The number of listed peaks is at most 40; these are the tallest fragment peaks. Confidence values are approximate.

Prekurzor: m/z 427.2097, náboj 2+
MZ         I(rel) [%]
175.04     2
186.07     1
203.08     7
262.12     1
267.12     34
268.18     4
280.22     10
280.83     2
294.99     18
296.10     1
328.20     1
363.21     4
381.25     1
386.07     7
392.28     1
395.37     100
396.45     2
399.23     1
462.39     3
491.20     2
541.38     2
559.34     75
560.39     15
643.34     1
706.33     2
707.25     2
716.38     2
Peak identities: y2 (262.12) | a2 (267.12) | y5++ (280.22) | b2 (294.99) | y3 (363.21) | y4 (462.39) | b4 (491.20) | y5 (559.34) | y5 iso1 (560.39) | b6 (707.25)
ID: M(+15.99)FPVTDK [99%]
Chemical formula: C38H60N8O12S
Precursor error: -0.3 ppm
Bond coverage: 5 of 6
From protein: Uncharacterized protein YtfP (ytfP, Q795R8)
Protein's organism: Bacillus subtilis

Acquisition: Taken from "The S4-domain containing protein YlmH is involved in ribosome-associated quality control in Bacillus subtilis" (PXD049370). Source organism: Bacillus subtilis subsp. subtilis str. 168. Experimental condition: strain: 168; material: cells; medium: LB; extract: anti-FLAG affinity pull-down, in-gel tryptic digest. Proteins were digested with trypsin. Instrument used: Q Exactive Plus. Fragment masses are of low resolution, good to about 0.5 m/z.